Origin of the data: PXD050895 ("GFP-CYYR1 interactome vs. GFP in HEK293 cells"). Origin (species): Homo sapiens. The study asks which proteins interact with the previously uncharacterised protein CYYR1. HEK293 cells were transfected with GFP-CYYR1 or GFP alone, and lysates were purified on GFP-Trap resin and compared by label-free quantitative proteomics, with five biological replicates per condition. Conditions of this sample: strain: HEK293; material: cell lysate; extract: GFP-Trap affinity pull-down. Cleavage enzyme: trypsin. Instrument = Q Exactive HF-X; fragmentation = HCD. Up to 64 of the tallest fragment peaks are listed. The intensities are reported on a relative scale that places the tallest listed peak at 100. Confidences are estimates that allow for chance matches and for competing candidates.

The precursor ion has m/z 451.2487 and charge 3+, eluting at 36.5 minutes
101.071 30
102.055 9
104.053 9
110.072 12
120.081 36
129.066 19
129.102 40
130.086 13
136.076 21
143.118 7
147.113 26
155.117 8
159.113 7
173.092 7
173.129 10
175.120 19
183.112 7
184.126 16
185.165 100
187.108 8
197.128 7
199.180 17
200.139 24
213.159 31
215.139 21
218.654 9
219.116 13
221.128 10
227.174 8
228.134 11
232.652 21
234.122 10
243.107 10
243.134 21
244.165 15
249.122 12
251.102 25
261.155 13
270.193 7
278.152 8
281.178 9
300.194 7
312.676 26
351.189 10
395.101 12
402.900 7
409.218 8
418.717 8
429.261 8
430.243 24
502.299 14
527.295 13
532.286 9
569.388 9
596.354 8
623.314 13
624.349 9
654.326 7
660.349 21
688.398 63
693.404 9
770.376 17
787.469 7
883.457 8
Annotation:
a2	101.071
imm(H)	110.072
b2	129.066
y1-H2O	129.102
y1-NH3	130.086
y1	147.113
b3	243.107
y7	770.376
y8	883.457
Sequences that fit:
1. GANILLTDNGHVK (prob. 90%)
Mods: none
Molecular formula: C58H98N18O19
Calculated mass: 1350.7256 Da
Mass error: -1.0 ppm
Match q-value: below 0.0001
From protein: Mitogen-activated protein kinase kinase kinase kinase 3 (MAP4K3, Q8IVH8)
Position in protein: 139-151